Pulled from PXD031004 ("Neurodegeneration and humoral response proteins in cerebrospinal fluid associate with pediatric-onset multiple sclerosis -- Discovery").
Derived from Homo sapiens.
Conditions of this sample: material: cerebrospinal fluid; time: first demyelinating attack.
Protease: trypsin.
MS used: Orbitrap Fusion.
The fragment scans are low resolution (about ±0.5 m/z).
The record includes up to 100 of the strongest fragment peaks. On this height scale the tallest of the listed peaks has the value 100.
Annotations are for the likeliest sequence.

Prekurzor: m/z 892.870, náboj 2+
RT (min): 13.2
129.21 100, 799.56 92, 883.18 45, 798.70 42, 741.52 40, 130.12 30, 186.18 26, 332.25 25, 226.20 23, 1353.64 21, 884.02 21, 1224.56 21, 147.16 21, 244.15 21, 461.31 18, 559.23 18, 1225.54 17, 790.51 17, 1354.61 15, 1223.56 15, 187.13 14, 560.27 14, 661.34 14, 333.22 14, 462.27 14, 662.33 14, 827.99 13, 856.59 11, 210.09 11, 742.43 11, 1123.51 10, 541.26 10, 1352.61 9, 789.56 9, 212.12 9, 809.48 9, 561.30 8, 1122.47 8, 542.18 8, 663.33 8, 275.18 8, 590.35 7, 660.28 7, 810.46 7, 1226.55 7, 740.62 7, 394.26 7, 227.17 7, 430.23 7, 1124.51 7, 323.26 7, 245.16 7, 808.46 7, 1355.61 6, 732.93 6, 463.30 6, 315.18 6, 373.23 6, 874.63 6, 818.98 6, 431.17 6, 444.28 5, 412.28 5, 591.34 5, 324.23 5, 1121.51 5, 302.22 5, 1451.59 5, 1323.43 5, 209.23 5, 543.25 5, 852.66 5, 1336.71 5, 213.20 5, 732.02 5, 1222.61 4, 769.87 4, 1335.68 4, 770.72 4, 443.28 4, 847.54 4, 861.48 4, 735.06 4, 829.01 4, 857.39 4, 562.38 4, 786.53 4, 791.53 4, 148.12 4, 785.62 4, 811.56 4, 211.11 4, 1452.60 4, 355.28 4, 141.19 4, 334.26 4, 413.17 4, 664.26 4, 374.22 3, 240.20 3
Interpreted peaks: y1-H2O 129.21, a10 1224.56, y1 147.16, y6 790.51, b9 1123.51, a11 1352.61, b9 iso1 1124.51, b4-H2O 444.28, y11 1451.59, y6 iso1 791.53, y11 iso1 1452.60
Best hit: M(+15.99)GEQEEKM(+15.99)QEQEEK
Estimated confidence: 0.90
Other possibilities: none
Modified residues: oxidation on M1 and oxidation on M8
Matched intensity: 18%
Backbone bonds with an ion: 4 of 13
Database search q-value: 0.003
Taxon: Homo sapiens
Residues whose order the peaks leave open: M1-E3, Q4-M8, E10-E13